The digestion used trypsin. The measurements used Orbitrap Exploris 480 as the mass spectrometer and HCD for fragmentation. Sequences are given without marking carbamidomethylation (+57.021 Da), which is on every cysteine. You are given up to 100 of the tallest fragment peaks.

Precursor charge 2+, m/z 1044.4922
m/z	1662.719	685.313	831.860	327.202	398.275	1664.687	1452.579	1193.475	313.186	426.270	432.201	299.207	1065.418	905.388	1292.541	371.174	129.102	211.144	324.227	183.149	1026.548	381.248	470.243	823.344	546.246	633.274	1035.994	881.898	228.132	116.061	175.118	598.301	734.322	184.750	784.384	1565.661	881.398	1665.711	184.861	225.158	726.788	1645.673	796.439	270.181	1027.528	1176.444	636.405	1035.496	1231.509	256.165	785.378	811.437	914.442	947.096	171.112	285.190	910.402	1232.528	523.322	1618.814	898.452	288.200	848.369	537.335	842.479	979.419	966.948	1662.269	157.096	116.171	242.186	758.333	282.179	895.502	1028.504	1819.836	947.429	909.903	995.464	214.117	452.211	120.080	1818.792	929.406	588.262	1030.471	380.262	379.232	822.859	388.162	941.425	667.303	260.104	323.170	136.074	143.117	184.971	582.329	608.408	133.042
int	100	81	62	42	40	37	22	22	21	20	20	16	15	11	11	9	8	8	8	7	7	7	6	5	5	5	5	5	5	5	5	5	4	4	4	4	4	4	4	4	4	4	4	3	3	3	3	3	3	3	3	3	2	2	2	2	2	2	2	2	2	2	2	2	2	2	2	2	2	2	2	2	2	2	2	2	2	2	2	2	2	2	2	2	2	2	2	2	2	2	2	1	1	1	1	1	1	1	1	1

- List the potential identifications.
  {"VGIGVPICVQCGNTSNPCR": 0.99}

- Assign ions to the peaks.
  175.118 (y1), 432.201 (y3), 546.246 (y4), 633.274 (y5), 734.322 (y6), 848.369 (y7), 905.388 (y8), 1065.418 (y9), 1193.475 (y10), 1292.541 (y11), 1452.579 (y12), 726.788 (y12^2), 1565.661 (y13), 1662.719 (y14), 831.860 (y14^2), 881.398 (y15^2), 1818.792 (y16), 909.903 (y16^2), 157.096 (b2), 270.181 (b3), 327.202 (b4), 426.270 (b5), 523.322 (b6), 636.405 (b7), 796.439 (b8), 895.502 (b9), 1176.444 (y10-NH3), 1645.673 (y14-NH3), 822.859 (y14-H2O^2), 823.344 (y14-NH3^2), 129.102 (a2), 242.186 (a3), 299.207 (a4), 398.275 (a5), 608.408 (a7), 1035.496 (p-H2O^2), 143.117 (internal-GI-CO), 171.112 (internal-GI), 183.149 (internal-PI-CO), 211.144 (internal-PI), 228.132 (internal-VQ), 260.104 (internal-CV), 371.174 (internal-PIC), 388.162 (internal-CVQ), 470.243 (internal-VPIC), 598.301 (internal-PICVQ), 758.333 (internal-PICVQC), 133.042 (immonium C(cam)), 881.898 (y15^2 13C), 910.402 (y16^2 13C), 1035.994 (p-H2O^2 13C)

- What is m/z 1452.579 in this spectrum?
  Peak at m/z 1452.579, assigned y12: the last 12 residues (CVQCGNTSNPCR), charge 1+.

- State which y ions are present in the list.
  y1, y3, y4, y5, y6, y7, y8, y9, y10, y11, y12, y13, y14, y15 and y16.